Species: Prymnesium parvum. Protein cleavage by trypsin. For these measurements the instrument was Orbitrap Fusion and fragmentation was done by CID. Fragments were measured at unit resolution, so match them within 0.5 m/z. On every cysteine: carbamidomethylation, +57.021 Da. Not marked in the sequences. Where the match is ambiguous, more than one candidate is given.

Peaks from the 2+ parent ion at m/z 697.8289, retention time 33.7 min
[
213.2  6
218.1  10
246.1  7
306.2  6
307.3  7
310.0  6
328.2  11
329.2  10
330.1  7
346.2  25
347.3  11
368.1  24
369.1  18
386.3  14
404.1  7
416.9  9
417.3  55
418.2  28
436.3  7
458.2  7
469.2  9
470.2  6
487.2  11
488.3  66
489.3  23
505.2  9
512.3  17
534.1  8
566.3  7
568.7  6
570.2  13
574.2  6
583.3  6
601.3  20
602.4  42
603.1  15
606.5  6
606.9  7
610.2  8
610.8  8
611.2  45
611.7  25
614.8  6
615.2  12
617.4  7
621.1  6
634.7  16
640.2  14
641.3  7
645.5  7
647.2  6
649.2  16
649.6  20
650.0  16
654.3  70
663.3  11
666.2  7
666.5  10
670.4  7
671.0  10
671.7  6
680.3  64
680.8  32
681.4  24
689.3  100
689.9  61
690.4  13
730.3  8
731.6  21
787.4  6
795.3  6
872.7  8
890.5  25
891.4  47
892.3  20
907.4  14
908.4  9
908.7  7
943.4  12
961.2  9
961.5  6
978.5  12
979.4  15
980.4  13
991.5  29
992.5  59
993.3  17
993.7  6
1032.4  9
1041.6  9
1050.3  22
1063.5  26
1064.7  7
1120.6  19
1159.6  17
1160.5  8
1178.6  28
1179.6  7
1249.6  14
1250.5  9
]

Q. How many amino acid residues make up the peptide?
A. Residues: 14.

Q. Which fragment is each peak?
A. 218.1 (y2), 328.2 (y3-18), 346.2 (y3), 386.3 (b5-18), 404.1 (b5), 417.3 (y4), 487.2 (b6-18), 488.3 (y5), 489.3 (y5 isotope), 505.2 (b6), 583.3 (y6-18), 601.3 (y6), 611.2 (y12^2), 647.2 (b7-18), 654.3 (y13^2), 689.3 (precursor-18^2), 890.5 (y8), 907.4 (b9), 908.4 (b9 isotope), 978.5 (b10), 991.5 (y9), 1159.6 (b12-18)

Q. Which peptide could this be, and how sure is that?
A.
* SSTGATCEIAAQAK 99%